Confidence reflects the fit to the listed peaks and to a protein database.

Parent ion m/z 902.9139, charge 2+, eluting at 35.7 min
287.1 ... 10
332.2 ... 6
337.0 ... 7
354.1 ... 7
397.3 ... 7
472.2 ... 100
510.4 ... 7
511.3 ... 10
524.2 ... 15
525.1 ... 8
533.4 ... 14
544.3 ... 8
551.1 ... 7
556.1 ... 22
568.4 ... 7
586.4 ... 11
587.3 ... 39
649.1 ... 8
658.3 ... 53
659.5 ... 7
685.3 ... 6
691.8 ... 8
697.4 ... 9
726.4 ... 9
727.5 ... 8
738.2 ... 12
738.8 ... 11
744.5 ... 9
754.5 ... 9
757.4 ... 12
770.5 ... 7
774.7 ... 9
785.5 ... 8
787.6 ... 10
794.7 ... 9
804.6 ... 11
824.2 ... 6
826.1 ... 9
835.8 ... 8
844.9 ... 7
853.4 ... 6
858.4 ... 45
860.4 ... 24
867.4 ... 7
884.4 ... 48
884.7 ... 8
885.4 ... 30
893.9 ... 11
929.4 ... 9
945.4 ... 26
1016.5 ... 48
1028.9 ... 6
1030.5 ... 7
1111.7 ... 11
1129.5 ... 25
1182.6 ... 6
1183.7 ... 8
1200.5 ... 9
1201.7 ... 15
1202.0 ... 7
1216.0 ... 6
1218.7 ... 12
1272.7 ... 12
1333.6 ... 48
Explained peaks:
| m/z | ion |
|---|---|
| 472.2 | y4 |
| 587.3 | y5 +D |
| 658.3 | y6 +A |
| 757.4 | y7 +V |
| 858.4 | y8 +T |
| 945.4 | y9 +S |
| 1016.5 | y10 +A |
| 1201.7 | y12 +GQ |
| 1272.7 | y13 +A |
| 744.5 | y15(2+) +SQ |
| 860.4 | b9 |
| 1218.7 | b13 |
| 1333.6 | b14 +D |
| 586.4 | b6-H2O |
| 929.4 | b10-H2O |
| 1030.5 | b11-H2O |
| 1129.5 | b12-H2O |
| 893.9 | p-H2O(2+) |
| 659.5 | y6 iso1 |
First choice: TTDSQAGQASTVADPEAR
Est. probability: 0.99
Molecular formula: C71H117N23O32; Precursor mass error: -5.7 ppm; Matched intensity: 53%; Cleavages seen: 10 of 17; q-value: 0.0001; From protein: HECT domain-containing protein (AB1Y20_020755, A0AB34JUI4); Protein positions: 850-867; Organism: Prymnesium parvum; Neutral mass: 1803.813 Da; Residues whose order the peaks leave open: T1-D3, S4-Q5, G7-Q8, P15-R18

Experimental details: In terms of species, the sample is from Prymnesium parvum. The sample: strain: 12B1; material: lyophilized cell pellet; extract: tryptic peptides (urea/SDS lysate). The digesting enzyme was trypsin. The instrument was Orbitrap Fusion, and the fragmentation method was CID. MS2 resolution: low (0.5 m/z tolerance).